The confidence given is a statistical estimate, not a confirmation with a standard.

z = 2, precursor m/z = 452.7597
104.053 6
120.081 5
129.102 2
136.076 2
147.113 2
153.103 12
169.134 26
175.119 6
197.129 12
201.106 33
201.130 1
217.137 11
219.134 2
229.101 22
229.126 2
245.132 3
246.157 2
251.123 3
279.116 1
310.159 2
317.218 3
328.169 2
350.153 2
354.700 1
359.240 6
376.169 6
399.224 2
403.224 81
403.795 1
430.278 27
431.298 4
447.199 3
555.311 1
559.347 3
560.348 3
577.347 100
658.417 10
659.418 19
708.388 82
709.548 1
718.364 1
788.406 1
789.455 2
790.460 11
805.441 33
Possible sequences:
1. VPMFAIAR - firm, 99%
Formula: C42H69N11O9S | Share of listed intensity explained: 82% | Protein's organism: Methanococcus maripaludis | Precursor neutral mass: 903.505 Da
Fragment matches:
- 104.053: immonium M
- 120.081: immonium F
- 169.134: a2
- 175.119: y1
- 197.129: b2
- 201.106: PM-28 internal
- 229.101: PM internal
- 246.157: y2
- 251.123: MF-28 internal
- 279.116: MF internal
- 310.159: b3-18
- 328.169: b3
- 350.153: MFA internal
- 354.700: y6^2
- 359.240: y3
- 376.169: PMF internal
- 403.224: y7^2
- 430.278: y4
- 577.347: y5
- 708.388: y6
- 805.441: y7
Probably mixed in: LMVEIGIK, 2+, precursor 451.77. Ions: y1 147.113, b2 245.132, y3 317.218, y5 559.347, y6 658.417, y7 789.455

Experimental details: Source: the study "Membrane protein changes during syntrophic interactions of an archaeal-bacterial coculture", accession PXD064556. Species in the dataset: Nitratidesulfovibrio vulgaris str. Hildenborough and Methanococcus maripaludis S2. Conditions of this sample: treatment: monoculture; material: whole cells; medium: CCMA medium, anaerobic, 37 °C; time: stationary phase. Peptides were produced with trypsin as the protease. Note that the data were acquired on Orbitrap Exploris 480 with HCD fragmentation.